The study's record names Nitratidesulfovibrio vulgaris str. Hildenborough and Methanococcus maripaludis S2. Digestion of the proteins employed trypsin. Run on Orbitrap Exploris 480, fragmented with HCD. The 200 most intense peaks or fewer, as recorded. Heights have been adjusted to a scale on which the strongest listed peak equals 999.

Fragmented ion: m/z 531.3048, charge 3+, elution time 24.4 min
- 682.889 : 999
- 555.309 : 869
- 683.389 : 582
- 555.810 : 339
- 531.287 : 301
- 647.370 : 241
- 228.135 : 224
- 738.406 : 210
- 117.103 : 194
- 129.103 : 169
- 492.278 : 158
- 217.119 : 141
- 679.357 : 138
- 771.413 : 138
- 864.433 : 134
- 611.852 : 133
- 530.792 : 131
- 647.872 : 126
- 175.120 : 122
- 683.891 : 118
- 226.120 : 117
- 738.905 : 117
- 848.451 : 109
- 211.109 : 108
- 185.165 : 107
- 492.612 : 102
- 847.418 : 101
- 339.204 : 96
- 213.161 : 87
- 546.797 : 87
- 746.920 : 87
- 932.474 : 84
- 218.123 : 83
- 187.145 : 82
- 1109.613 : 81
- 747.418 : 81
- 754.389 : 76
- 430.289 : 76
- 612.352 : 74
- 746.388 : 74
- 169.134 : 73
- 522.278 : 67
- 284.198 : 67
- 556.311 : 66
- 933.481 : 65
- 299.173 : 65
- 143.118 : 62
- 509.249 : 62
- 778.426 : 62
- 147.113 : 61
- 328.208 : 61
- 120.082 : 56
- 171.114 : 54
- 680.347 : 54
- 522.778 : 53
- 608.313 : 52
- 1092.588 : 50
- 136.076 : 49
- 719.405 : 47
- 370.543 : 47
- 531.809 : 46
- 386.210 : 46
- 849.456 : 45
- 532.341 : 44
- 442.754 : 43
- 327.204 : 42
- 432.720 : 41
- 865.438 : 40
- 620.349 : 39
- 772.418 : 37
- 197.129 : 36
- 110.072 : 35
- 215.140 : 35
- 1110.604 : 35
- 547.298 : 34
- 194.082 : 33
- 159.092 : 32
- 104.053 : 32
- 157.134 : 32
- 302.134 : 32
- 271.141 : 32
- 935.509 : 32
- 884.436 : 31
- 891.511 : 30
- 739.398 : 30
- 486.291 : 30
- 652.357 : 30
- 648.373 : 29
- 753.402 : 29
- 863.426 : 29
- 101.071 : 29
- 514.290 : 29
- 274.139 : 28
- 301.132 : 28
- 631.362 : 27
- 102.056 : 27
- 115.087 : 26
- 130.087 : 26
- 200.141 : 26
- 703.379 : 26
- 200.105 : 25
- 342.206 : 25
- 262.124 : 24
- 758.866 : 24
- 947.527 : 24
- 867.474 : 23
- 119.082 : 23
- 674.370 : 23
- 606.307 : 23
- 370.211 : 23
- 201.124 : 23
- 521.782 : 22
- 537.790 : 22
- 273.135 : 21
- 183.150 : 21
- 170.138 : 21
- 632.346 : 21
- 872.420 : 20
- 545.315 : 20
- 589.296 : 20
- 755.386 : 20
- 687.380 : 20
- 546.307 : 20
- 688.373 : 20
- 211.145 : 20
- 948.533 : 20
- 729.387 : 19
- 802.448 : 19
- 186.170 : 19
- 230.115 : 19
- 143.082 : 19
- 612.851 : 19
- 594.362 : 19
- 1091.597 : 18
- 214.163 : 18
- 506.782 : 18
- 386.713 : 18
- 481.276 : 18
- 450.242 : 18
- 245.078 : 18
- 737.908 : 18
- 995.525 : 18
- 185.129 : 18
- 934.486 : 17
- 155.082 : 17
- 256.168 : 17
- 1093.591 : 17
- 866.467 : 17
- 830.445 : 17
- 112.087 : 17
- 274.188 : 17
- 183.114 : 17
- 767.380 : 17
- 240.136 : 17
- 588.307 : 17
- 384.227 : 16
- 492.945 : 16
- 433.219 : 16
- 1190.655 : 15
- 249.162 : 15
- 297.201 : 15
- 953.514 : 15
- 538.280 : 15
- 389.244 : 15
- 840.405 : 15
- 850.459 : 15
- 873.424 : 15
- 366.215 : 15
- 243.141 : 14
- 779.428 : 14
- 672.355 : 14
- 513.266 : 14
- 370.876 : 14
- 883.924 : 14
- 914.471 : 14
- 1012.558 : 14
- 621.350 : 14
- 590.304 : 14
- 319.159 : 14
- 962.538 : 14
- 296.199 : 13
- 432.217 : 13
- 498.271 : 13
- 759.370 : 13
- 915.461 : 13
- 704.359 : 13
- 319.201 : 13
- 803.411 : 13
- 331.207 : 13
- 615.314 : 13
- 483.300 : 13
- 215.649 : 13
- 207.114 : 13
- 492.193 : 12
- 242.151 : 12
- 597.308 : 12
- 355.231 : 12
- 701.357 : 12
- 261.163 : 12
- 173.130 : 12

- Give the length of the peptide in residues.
  It contains 14 residues.

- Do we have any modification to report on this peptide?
  No, nothing to report.

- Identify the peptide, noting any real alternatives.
  VQAALPQLPEDVRR [very high, 99%]

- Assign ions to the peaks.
  682.889 is y12++, 555.309 is y9++, 683.389 is y12++ isotope, 555.810 is y9++ isotope, 647.370 is y11++, 228.135 is b2, 738.406 is y13-NH3++, 771.413 is y6, 611.852 is y10++, 647.872 is y11++ isotope, 175.120 is y1, 683.891 is y12++ 2nd isotope, 226.120 is int. PQ, 738.905 is y13-NH3++ isotope, 211.109 is b2-NH3, 339.204 is int. LPQ, 546.797 is y9-NH3++, 746.920 is y13++, 1109.613 is y9, 747.418 is y13++ isotope, 754.389 is y6-NH3, 430.289 is y3, 612.352 is y10++ isotope, 556.311 is y9++ 2nd isotope, 299.173 is b3, 1092.588 is y9-NH3, 386.210 is y6++, 442.754 is y7++, 772.418 is y6 isotope, 547.298 is y9-NH3++ isotope, 157.134 is int. AL-CO, 271.141 is int. QAA, 648.373 is y11++ 2nd isotope, 753.402 is y6-H2O, 101.071 is imm(Q), 102.056 is imm(E), 115.087 is int. AA-CO, 200.141 is a2, 200.105 is int. QA, 867.474 is y7-NH3, 370.211 is b4, 183.150 is int. LP-CO, 545.315 is y4, 755.386 is y6-NH3 isotope, 546.307 is y9-H2O++, 211.145 is int. LP, 143.082 is int. AA, 612.851 is y10++ 2nd isotope, 1091.597 is y9-H2O, 506.782 is y8++, 386.713 is y6++ isotope, 245.078 is int. ED, 737.908 is y13-H2O++, 995.525 is y8-NH3, 185.129 is int. AL, 256.168 is int. AAL, 1093.591 is y9-NH3 isotope, 112.087 is imm(R-NH3), 384.227 is int. QAAL, 1012.558 is y8, 498.271 is y8-NH3++, 215.649 is y3++, 242.151 is int. QL
Likely co-fragmented peptide: IVEVGIMATK/2 at m/z 530.81, with 147.113 is y1, 213.161 is b2, 319.201 is y3, 342.206 is b3, 450.242 is y4, 620.349 is y6, 947.527 is y9